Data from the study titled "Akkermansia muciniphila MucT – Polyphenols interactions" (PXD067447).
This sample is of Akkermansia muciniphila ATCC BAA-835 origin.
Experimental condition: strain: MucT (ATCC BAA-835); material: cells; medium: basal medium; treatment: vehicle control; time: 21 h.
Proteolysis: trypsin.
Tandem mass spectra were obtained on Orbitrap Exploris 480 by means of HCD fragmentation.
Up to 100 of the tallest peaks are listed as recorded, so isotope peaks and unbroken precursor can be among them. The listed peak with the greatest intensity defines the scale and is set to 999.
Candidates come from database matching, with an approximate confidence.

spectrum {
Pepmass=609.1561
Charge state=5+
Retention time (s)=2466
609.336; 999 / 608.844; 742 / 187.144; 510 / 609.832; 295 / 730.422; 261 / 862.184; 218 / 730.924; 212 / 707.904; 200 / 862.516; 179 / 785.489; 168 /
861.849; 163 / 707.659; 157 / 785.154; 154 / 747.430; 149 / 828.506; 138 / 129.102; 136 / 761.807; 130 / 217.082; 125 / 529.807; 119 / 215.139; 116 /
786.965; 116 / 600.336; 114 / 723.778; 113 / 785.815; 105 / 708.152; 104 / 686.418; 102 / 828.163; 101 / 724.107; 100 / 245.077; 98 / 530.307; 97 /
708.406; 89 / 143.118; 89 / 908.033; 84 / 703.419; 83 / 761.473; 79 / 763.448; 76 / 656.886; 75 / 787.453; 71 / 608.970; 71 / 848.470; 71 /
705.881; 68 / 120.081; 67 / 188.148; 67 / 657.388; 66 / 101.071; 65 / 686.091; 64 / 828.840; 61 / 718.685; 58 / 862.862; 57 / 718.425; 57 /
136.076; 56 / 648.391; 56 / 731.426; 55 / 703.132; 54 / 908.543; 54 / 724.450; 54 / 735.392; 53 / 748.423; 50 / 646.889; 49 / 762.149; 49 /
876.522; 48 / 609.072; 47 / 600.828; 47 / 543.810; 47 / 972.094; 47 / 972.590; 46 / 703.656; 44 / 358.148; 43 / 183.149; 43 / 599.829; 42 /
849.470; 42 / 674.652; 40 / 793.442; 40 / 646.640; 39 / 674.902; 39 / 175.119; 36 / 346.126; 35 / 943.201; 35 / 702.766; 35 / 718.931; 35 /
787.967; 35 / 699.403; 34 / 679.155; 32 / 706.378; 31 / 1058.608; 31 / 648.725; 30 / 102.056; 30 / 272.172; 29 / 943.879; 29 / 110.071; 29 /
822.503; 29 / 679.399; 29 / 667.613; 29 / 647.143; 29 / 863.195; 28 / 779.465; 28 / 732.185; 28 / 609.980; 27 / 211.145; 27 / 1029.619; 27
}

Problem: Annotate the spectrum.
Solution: y1 (175.119) | y12++ (656.886) | y13++ (730.422) | y14++ (786.965) | y16++ (908.033) | y17++ (972.094) | y17+++ (648.391) | y18+++ (686.091) | y19+++ (723.778) | y20+++ (761.473) | y21+++ (785.154) | y22+++ (828.163) | y23+++ (861.849) | y25+++ (943.201) | b2 (215.139) | a2 (187.144) | internal DET (346.126) | Imm-Q (101.071) | Imm-E (102.056) | Imm-F (120.081) | a2 isotope (188.148) | y17+++ isotope (648.725) | y12++ isotope (657.388) | y19+++ isotope (724.107) | y13++ isotope (730.924) | y13++ 2nd isotope (731.426) | y20+++ isotope (761.807) | y21+++ isotope (785.489) | y23+++ isotope (862.184) | y23+++ 2nd isotope (862.516) | y17++ isotope (972.590)

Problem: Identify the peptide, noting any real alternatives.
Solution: TLDETEALLLKNKIFIDRLQGVGVISR, high

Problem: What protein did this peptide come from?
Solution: NADH-quinone oxidoreductase subunit D (nuoD, B2ULZ0), residues 205 to 231.

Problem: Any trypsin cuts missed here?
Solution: Cleavage was missed after K11, K13 and R18, for a total of 3.

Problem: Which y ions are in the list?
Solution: y1, y12, y13, y14, y16, y17, y18, y19, y20, y21, y22, y23 and y25.